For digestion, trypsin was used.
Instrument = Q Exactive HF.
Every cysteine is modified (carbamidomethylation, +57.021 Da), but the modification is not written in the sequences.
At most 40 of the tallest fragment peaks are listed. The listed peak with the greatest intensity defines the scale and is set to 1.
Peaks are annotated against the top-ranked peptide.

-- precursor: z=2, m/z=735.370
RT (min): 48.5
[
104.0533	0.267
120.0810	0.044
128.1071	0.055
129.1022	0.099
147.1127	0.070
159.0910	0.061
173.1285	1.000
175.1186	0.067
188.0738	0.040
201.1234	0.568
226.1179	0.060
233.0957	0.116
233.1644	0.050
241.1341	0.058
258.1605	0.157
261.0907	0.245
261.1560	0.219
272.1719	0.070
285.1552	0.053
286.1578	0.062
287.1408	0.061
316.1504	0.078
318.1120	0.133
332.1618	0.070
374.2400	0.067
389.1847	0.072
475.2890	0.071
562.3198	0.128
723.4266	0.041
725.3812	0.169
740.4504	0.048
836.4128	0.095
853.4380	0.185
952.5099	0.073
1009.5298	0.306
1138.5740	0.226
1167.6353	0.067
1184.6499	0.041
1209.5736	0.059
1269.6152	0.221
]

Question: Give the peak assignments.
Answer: 147.1127 [y1 +K], 261.1560 [y2 +N], 374.2400 [y3 +I], 475.2890 [y4 +T], 562.3198 [y5 +S], 725.3812 [y6 +Y], 853.4380 [y7 +Q], 952.5099 [y8 +V], 1009.5298 [y9 +G], 1138.5740 [y10 +E], 1269.6152 [y11 +M], 201.1234 [b2 +SI], 332.1618 [b3 +M], 1209.5736 [b11], 129.1022 [y1-H2O], 836.4128 [y7-NH3], 173.1285 [a2], 233.0957 [int ME-CO], 261.0907 [int ME], 285.1552 [int GVQ], 318.1120 [int MEG], 104.0533 [immonium M]

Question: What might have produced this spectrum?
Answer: SIMEGVQYSTINK (confidence 99%)

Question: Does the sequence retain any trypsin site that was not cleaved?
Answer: Missed cleavages: none.

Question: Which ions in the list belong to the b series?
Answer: b2, b3 and b11.

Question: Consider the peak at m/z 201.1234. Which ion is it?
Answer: The ion observed at m/z 201.1234 is b2. It represents the first 2 residues (SI), charge 1+.

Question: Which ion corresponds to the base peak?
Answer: The annotation at m/z 173.1285 is a2, which stands for the first 2 residues (SI), charge 1+, minus CO.